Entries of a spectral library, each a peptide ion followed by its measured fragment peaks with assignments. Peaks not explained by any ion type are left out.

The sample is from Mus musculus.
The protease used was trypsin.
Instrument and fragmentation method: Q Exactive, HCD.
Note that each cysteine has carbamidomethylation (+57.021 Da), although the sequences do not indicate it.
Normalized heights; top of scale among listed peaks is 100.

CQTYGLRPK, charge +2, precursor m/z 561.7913
-----
* 84.081 / 4 "immonium K-NH3"
* 86.097 / 9 "immonium L/I"
* 129.102 / 6 "y1-H2O"
* 133.043 / 31 "a1"
* 136.075 / 6 "immonium Y"
* 226.155 / 2 "y2-H2O"
* 244.165 / 17 "y2"
* 261.101 / 3 "a2"
* 271.085 / 4 "b2-H2O"
* 272.069 / 16 "b2-NH3"
* 289.096 / 55 "b2"
* 327.212 / 1 "internal-GLR"
* 372.133 / 11 "b3-H2O"
* 373.117 / 8 "b3-NH3"
* 390.143 / 23 "b3"
* 400.266 / 12 "y3"
* 408.741 / 6 "y7-H2O²⁺"
* 417.742 / 3 "y7²⁺"
* 440.211 / 1 "b7²⁺"
* 472.770 / 5 "y8-H2O²⁺"
* 473.263 / 9 "y8-NH3²⁺"
* 481.772 / 5 "y8²⁺"
* 488.736 / 3 "b8²⁺"
* 513.352 / 6 "y4"
* 535.197 / 3 "b4-H2O"
* 552.784 / 31 "precursor-H2O²⁺"
* 570.371 / 51 "y5"
* 733.433 / 49 "y6"
* 816.465 / 4 "y7-H2O"
* 817.457 / 5 "y7-NH3"
* 834.480 / 100 "y7"
* 862.384 / 2 "b7-NH3"
* 879.409 / 11 "b7"
* 945.508 / 7 "y8-NH3"
* 962.538 / 5 "y8"
-----
Confidence: 0.99

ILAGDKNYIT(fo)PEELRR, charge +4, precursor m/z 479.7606
-----
* 136.076 / 4 "immonium Y"
* 157.133 / 3 "internal-LA-CO"
* 175.118 / 7 "y1"
* 185.129 / 1 "internal-LA"
* 199.180 / 38 "a2"
* 222.655 / 4 "y3²⁺"
* 227.175 / 13 "b2"
* 244.129 / 2 "internal-DK"
* 287.176 / 4 "y4²⁺"
* 391.709 / 1 "y6-NH3²⁺"
* 400.225 / 5 "y6²⁺"
* 455.741 / 11 "y7-H2O²⁺"
* 464.742 / 3 "y7²⁺"
* 482.932 / 7 "y11³⁺"
* 521.285 / 16 "y8²⁺"
* 540.278 / 15 "y13³⁺"
* 563.956 / 100 "y14³⁺"
* 599.314 / 1 "b11-NH3²⁺"
* 601.650 / 37 "y15³⁺"
* 602.819 / 19 "y9²⁺"
* 659.839 / 29 "y10²⁺"
* 723.884 / 6 "y11²⁺"
* 724.380 / 6 "y11²⁺ iso1"
* 781.403 / 4 "y12²⁺"
* 799.433 / 2 "y6"
* 809.904 / 8 "y13²⁺"
* 845.423 / 4 "y14²⁺"
-----
Confidence: 0.90

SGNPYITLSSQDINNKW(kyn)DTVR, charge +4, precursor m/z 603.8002
-----
* 175.119 / 10 "y1"
* 187.144 / 21 "internal-IT-CO"
* 201.122 / 4 "internal-LS"
* 215.139 / 9 "internal-IT"
* 233.128 / 21 "internal-PY-CO"
* 259.104 / 17 "b3"
* 261.123 / 23 "internal-PY"
* 331.125 / 6 "internal-SQD"
* 339.129 / 4 "b4-NH3"
* 356.156 / 6 "b4"
* 374.206 / 12 "internal-PYI"
* 375.236 / 15 "y3"
* 418.156 / 7 "internal-SSQD"
* 475.257 / 5 "internal-PYIT"
* 490.262 / 13 "y4"
* 502.193 / 15 "b5-NH3"
* 518.763 / 7 "y8²⁺"
* 519.214 / 17 "b5"
* 575.309 / 10 "y9²⁺"
* 615.277 / 12 "b6-NH3"
* 632.301 / 16 "b6"
* 632.815 / 24 "y10²⁺"
* 680.332 / 18 "y5"
* 687.837 / 5 "y11-H2O²⁺"
* 688.336 / 17 "y11-NH3²⁺"
* 696.844 / 17 "y11²⁺"
* 715.339 / 17 "b7-H2O"
* 716.331 / 9 "b7-NH3"
* 718.691 / 7 "y18³⁺"
* 733.344 / 12 "b7"
* 740.360 / 44 "y12²⁺"
* 774.874 / 7 "y13-H2O²⁺"
* 775.364 / 15 "y13-NH3²⁺"
* 783.876 / 100 "y13²⁺"
* 808.426 / 6 "y6"
* 840.418 / 30 "y14²⁺"
* 881.936 / 6 "y15-H2O²⁺"
* 882.427 / 7 "y15-NH3²⁺"
* 890.942 / 33 "y15²⁺"
* 922.477 / 9 "y7"
* 938.985 / 5 "y16-NH3²⁺"
* 947.493 / 11 "y16²⁺"
* 1019.486 / 4 "b18²⁺"
* 1036.516 / 17 "y8"
* 1149.609 / 7 "y9"
* 1264.632 / 6 "y10"
-----
Confidence: 0.90